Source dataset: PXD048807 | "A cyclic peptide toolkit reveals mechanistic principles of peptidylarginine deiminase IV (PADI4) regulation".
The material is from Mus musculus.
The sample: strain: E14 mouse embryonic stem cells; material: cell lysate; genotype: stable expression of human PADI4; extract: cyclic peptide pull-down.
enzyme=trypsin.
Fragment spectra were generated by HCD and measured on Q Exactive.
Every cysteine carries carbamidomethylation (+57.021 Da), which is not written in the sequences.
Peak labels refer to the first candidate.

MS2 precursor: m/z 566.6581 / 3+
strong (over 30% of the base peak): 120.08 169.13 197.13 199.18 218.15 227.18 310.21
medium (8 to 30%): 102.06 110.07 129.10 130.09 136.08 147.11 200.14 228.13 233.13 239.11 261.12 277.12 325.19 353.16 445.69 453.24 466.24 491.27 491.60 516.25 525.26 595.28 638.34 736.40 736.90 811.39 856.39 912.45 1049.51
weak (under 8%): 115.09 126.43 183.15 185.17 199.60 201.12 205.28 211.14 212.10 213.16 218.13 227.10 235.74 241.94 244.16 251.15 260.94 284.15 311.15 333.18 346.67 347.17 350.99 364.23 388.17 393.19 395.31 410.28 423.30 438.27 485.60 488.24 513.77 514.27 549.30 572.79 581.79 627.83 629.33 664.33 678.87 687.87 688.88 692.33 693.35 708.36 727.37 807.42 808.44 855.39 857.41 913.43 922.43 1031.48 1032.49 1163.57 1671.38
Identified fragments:
- 147.11: y1 +K
- 218.15: y2 +A
- 333.18: y3 +D
- 664.33: y5 +W[Dioxidation]I
- 811.39: y6 +F
- 912.45: y7 +T
- 1049.51: y8 +H
- 525.26: y8 2+
- 581.79: y9 2+ +I
- 638.34: y10 2+ +L
- 687.87: y11 2+ +V
- 736.40: y12 2+ +P
- 491.27: y12 3+
- 227.18: b2 +LL
- 423.30: b4 +PV
- 129.10: y1-H2O
- 130.09: y1-NH3
- 200.14: y2-H2O
- 201.12: y2-NH3
- 1031.48: y8-H2O
- 1032.49: y8-NH3
- 516.25: y8-H2O 2+
- 572.79: y9-H2O 2+
- 629.33: y10-H2O 2+
- 678.87: y11-H2O 2+
- 199.18: a2
- 169.13: internal-PV-CO
- 183.15: internal-LP-CO
- 185.17: internal-VL-CO
- 197.13: internal-PV
- 211.14: internal-LP
- 213.16: internal-VL
- 239.11: internal-HT
- 251.15: internal-IH
- 310.21: internal-LPV
- 364.23: internal-LIH
- 110.07: imm. H
- 120.08: imm. F
- 491.60: y12 3+ iso1
- 736.90: y12 2+ iso1
Best candidate: LLPVLIHTFW[Dioxidation]IDAK
Probability: 0.90
Close rivals: none
Modifications: dioxidation on W10
Monoisotopic mass: 1696.9552 Da
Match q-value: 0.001
Protein match: Metaxin-1 (Mtx1, P47802)
Measured neutral mass: 1696.952 Da